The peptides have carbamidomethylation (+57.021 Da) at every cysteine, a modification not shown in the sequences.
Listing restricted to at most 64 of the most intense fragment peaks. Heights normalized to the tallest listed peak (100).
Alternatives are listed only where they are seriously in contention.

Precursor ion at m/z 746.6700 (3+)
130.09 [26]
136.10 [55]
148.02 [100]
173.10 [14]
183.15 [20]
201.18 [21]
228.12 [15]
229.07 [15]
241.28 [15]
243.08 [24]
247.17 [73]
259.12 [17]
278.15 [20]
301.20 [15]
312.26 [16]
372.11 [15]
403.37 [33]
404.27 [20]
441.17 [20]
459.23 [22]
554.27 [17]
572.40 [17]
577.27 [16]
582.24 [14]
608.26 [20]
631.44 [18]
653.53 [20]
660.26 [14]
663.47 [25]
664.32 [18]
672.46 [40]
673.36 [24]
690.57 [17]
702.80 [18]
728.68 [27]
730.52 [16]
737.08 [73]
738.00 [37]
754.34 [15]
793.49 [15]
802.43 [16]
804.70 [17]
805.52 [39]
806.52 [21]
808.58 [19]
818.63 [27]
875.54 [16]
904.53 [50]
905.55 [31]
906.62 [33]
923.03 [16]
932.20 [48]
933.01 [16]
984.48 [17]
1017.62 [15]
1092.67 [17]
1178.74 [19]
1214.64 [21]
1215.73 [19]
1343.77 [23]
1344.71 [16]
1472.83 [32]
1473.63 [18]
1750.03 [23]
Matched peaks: 130.09 = y1-H2O | 136.10 = imm. Y | 148.02 = y1 | 173.10 = a2 | 183.15 = b2-H2O | 201.18 = b2 | 247.17 = y2 | 312.26 = b3-H2O | 441.17 = b4-H2O | 459.23 = b4 | 554.27 = b5-H2O | 572.40 = b5 | 608.26 = b10++ | 653.53 = b6-H2O | 663.47 = b11-H2O++ | 672.46 = b11++ | 737.08 = b12++ | 818.63 = b13++ | 875.54 = b14++ | 923.03 = b15-H2O++ | 932.20 = b15++ | 1214.64 = b10 | 1215.73 = b10 13C | 1343.77 = b11 | 1344.71 = b11 13C | 1472.83 = b12
Match: EAEELVEREEEEYNIEVE 0.99
Formula: C94H144N22O41
Theoretical neutral mass: 2236.9859 Da
Mass error: +1.0 ppm
Share of listed intensity explained: 50%
Backbone bonds with an ion: 11 of 17
Species: Toxoplasma gondii
Measured neutral mass: 2236.988 Da
Order not shown by the fragments: E1-A2, V6-E10

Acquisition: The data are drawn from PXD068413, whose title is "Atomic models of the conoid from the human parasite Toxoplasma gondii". Sample from Toxoplasma gondii. The digestion used trypsin. The instrument used was Orbitrap Eclipse. MS2 resolution: low (0.5 m/z tolerance).